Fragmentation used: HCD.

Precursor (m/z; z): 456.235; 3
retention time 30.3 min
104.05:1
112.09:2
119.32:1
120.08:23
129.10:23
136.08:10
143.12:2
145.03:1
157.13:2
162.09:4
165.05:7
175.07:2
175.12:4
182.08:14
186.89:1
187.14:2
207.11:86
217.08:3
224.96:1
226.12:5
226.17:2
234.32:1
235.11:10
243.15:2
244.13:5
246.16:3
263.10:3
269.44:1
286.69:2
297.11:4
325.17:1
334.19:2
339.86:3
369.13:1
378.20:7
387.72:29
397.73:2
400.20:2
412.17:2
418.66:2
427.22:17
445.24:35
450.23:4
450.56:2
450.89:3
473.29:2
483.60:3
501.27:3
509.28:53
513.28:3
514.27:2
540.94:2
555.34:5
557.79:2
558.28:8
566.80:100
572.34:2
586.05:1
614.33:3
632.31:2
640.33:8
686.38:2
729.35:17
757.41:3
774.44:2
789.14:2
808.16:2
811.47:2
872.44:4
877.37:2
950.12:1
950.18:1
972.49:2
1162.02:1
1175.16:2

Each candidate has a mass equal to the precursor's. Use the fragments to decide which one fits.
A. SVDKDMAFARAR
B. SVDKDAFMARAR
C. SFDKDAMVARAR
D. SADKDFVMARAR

Option: C; peptide: SFDKDAMVARAR.

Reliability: secure, 99%
Peak annotations: 104.05 imm M | 112.09 imm R-NH3 | 120.08 imm F | 175.12 y1 | 207.11 a2 | 235.11 b2 | 244.13 internal DK | 246.16 y2 | 263.10 internal FD | 286.69 y5 2+ | 378.20 y10 3+ | 387.72 y7 2+ | 427.22 y11 3+ | 445.24 y8 2+ | 450.23 precursor-H2O 3+ | 450.56 precursor-NH3 3+ | 450.89 precursor-NH3 3+ isotope | 509.28 y9 2+ | 555.34 y5-NH3 | 557.79 y10-H2O 2+ | 558.28 y10-NH3 2+ | 566.80 y10 2+ | 640.33 y11 2+ | 686.38 y6-NH3 | 757.41 y7-NH3 | 774.44 y7 | 872.44 y8-NH3 | 877.37 b8-NH3